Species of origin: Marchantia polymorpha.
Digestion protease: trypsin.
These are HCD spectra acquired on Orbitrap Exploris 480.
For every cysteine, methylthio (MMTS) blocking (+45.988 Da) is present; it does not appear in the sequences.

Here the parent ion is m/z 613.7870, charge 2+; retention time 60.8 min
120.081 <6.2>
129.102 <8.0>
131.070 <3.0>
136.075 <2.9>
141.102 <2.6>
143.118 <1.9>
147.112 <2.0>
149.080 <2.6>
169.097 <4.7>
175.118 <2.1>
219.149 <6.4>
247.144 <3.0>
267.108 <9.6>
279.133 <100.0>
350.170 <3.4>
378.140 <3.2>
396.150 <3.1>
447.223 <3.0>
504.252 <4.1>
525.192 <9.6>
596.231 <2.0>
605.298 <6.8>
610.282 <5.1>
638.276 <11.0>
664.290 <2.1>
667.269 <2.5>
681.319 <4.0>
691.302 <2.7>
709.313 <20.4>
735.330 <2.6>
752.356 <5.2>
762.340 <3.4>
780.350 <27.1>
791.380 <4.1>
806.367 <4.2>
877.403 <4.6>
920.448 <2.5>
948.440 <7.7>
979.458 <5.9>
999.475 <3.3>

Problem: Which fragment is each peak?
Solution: 279.133 y2 | 350.170 y3 | 447.223 y4 | 267.108 b2 | 396.150 b3 | 525.192 b4 | 638.276 b5 | 709.313 b6 | 780.350 b7 | 877.403 b8 | 948.440 b9 | 378.140 b3-H2O | 691.302 b6-H2O | 762.340 b7-H2O | 610.282 a5 | 681.319 a6 | 752.356 a7 | 920.448 a9 | 141.102 int. AP-CO | 169.097 int. AP | 136.075 imm Y

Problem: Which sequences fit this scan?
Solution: HEEELAAPAPY
Reliability: high, 99%

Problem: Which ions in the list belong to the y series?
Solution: y2, y3 and y4.

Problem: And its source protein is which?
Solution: Biotin carboxylase (AXG93_669s1170, A0A176W9Z8), residues 542 to 552.

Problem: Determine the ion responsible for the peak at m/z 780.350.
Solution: That peak, m/z 780.350, is b7: the first 7 residues (HEEELAA), charge 1+.

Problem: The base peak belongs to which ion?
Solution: The identity of the m/z 279.133 peak is y2: the last 2 residues (PY), charge 1+.